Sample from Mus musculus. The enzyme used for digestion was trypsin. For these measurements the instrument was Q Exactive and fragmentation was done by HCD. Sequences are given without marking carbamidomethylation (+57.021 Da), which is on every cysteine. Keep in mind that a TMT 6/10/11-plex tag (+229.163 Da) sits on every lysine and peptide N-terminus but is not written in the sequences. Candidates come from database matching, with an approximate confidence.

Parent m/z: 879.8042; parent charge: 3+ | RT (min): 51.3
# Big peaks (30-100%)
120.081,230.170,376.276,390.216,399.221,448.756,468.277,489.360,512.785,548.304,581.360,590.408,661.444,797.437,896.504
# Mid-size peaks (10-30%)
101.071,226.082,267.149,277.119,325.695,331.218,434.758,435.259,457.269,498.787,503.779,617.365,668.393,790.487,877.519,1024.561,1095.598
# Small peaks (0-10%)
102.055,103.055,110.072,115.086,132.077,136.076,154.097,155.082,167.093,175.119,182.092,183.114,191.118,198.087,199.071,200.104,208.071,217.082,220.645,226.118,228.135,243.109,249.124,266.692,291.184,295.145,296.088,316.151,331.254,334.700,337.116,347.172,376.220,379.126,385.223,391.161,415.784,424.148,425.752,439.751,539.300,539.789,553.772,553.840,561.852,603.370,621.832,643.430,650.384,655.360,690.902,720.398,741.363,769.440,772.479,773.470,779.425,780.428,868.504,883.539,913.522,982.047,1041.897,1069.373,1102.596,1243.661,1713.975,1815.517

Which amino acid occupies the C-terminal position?
Lysine, symbol K.

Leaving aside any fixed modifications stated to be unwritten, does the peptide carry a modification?
No.

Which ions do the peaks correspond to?
y1: 376.276
y2: 489.360
y3: 590.408
y4: 661.444
y5: 790.487
y6: 877.519
b1: 331.218
b2: 468.277
b3: 581.360
b3++: 291.184
b4: 668.393
b4++: 334.700
b5: 797.437
b5++: 399.221
b6: 896.504
b6++: 448.756
b7: 1024.561
b7++: 512.785
b8: 1095.598
b8++: 548.304
b9++: 621.832
y4-H2O: 643.430
y5-H2O: 772.479
y8-NH3: 1102.596
b4-H2O: 650.384
b4-H2O++: 325.695
b5-H2O: 779.425
b5-H2O++: 390.216
b6-H2O++: 439.751
b7-H2O++: 503.779
b8-H2O++: 539.300
b8-NH3++: 539.789
a5: 769.440
a6: 868.504
internal SE-H2O: 199.071
internal QA: 200.104
internal SE: 217.082
internal VQ: 228.135
internal NQ: 243.109
internal FE-CO: 249.124
internal FF-CO: 267.149
internal FE: 277.119
internal FF: 295.145
internal SEV: 316.151
internal QAF: 347.172
internal FEN: 391.161
imm(Q): 101.071
imm(E): 102.055
imm(H): 110.072
imm(F): 120.081
cleaved tag: 230.170

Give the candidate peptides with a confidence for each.
THLSEVQAFFENQSEATLK (0.99)

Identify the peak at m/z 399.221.
m/z: 399.221 | Ion: b5++ | Description: the first 5 residues (THLSE), charge 2+

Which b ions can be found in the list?
b1, b2, b3, b4, b5, b6, b7, b8 and b9.

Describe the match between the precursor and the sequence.
Theoretical m/z = 879.8023, thus error = +2.1 ppm.